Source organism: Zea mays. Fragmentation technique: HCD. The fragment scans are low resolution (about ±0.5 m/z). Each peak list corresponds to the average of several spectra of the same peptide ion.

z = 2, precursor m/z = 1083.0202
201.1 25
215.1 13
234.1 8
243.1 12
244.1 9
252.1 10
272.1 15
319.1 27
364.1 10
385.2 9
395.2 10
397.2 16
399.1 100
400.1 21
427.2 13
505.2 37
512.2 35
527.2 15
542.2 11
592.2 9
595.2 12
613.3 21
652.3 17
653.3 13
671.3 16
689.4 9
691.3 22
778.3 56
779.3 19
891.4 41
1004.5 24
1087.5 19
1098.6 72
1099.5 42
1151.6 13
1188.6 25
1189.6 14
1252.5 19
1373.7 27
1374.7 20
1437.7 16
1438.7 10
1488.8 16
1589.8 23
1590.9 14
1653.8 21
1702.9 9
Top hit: DPWLTDGQTM[+15.9949]IISSVWGSR (prob. 99%)
Modifications: oxidation on M10
Elemental formula: C95H145N25O31S
Calculated monoisotopic mass: 2164.0259 Da
Cleavages seen: 12 of 18
Order taken from the database: D1-W3, G7-Q8, S14-V15, G17-R19
Explained peaks:
y3+	319.1
b3+	399.1
b3+ iso1	400.1
y4+	505.2
b4+	512.2
b5-H2O+	595.2
b5+	613.3
y6+	691.3
y7+	778.3
y7+ iso1	779.3
y8+	891.4
y9+	1004.5
y10+	1151.6
y11+	1252.5
y13+	1437.7
y13+ iso1	1438.7
y15+	1653.8